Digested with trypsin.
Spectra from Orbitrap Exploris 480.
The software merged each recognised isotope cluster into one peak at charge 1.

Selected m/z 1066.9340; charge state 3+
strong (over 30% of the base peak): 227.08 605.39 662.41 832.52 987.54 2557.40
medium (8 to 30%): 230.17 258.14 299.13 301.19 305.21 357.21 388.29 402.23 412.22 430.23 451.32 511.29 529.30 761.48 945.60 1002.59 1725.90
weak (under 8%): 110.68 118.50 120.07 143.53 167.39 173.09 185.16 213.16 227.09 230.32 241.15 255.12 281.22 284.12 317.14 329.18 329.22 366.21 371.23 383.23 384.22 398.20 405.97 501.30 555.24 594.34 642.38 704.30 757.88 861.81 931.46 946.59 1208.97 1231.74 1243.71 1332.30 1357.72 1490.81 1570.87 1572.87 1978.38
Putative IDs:
1. TASGIVIPDAAAEK[TMTpro]PDQGEVLAVGPGK[TMTpro] | 90%
PTMs: a TMTpro tag on K14 and a TMTpro tag on K27
Error: +0.3 ppm
Peak labels:
173.09	b2
185.16	internal IV-CO
213.16	internal IV
258.14	internal SGI
284.12	internal PDA
299.13	b4-H2O
305.21	cleaved tag
317.14	b4
329.18	internal ASGI
357.21	internal SGIV
402.23	a5
412.22	b5-H2O
430.23	b5
451.32	y1
501.30	a6
511.29	b6-H2O
529.30	b6
555.24	internal PDAAAE
605.39	y3
642.38	b7
662.41	y4
761.48	y5
832.52	y6
945.60	y7
1570.87	y13
2557.40	y20